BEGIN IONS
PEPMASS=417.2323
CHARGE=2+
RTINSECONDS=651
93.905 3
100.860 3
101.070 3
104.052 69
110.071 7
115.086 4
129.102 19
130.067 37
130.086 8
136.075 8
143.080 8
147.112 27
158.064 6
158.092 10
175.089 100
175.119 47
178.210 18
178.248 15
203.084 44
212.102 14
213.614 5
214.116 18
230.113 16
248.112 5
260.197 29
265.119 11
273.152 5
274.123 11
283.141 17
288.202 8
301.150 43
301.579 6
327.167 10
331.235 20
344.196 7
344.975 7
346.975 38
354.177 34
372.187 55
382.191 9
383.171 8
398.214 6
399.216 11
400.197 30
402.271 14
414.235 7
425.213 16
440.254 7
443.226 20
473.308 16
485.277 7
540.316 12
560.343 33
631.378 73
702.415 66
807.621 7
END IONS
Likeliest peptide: MAASAAAIK
Chance of being right: 99%
Other contenders: -
Formula: C35H64N10O11S
Calculated mass: 832.4477 Da
Error: +2.8 ppm
Matched intensity: 54%
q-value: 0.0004
Precursor neutral mass: 832.450 Da
Order not shown by the fragments: none
Fragment annotation: 147.112 is y1, 260.197 is y2, 331.235 is y3, 402.271 is y4, 473.308 is y5, 560.343 is y6, 631.378 is y7, 702.415 is y8, 203.084 is b2, 274.123 is b3, 129.102 is y1-H2O, 130.086 is y1-NH3, 175.089 is a2, 115.086 is internal AA-CO, 143.080 is internal AA, 212.102 is internal AAS-H2O, 230.113 is internal AAS, 301.150 is internal AASA, 104.052 is imm. M

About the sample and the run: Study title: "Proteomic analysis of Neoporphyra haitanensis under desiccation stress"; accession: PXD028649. Biological source: Pyropia haitanensis. Conditions of this sample: material: thalli; treatment: hydrated (control). Proteins were proteolysed with trypsin. Tandem mass spectra were obtained on Orbitrap Fusion Lumos by means of HCD fragmentation.